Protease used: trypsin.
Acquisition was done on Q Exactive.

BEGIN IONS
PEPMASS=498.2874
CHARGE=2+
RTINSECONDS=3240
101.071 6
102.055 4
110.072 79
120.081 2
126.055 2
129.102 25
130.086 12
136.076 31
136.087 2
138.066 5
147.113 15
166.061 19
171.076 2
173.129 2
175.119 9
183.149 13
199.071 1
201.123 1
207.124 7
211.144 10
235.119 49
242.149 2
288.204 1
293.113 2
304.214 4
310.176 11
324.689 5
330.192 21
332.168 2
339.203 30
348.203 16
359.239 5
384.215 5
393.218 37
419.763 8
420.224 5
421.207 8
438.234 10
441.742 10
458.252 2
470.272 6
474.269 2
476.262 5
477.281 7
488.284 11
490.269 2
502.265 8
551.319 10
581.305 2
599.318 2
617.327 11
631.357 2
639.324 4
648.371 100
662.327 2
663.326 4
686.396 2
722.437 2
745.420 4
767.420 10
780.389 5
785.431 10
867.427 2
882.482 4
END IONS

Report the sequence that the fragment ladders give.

Precursor neutral mass is 994.560 Da (m/z 498.2874, charge state 2+).

The y ladder begins at 19.018 (water plus a proton) and is read from the C-terminus:
y1 147.113: +128.095 = K
y2 310.176: +163.063 = Y
y3 438.234: +128.058 = Q
y4 551.319: +113.085 = L/I
y5 648.371: +97.052 = P
y6 785.431: +137.060 = H
y7 882.482: +97.051 = P
Subtract the last y ion from the whole peptide (MH+): 113.09 = L/I

The b-ion series, read from the N-terminus, with a start of 1.007 (one proton):
b2 211.144: +210.137 = a gap that may be L/I + P (this step gives no order)
b3 348.203: +137.059 = H
b? 686.396: +338.193 = a stretch of undetermined residues
Gap between the last b ion and the whole peptide (MH+, less water): 291.16 = a gap that may be K + Y (this step gives no order)

Answer: the peptide is LPHPLQYK, with calculated mass 994.560 Da. Note that the steps do not separate L from I.

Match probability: 99%
Matched peaks: [(101.07, "immonium Q"), (110.07, "immonium H"), (129.10, "y1-H2O"), (130.09, "y1-NH3"), (136.08, "immonium Y"), (147.11, "y1"), (183.15, "a2"), (207.12, "int. PH-CO"), (211.14, "b2"), (235.12, "int. PH"), (242.15, "int. LQ"), (310.18, "y2"), (324.69, "y5 2+"), (330.19, "b3-H2O"), (339.20, "int. PLQ"), (348.20, "b3"), (393.22, "y6 2+"), (420.22, "y3-H2O"), (421.21, "y3-NH3"), (438.23, "y3"), (441.74, "y7 2+"), (476.26, "int. HPLQ"), (502.27, "int. PLQY"), (551.32, "y4"), (648.37, "y5"), (686.40, "b6"), (785.43, "y6"), (882.48, "y7")]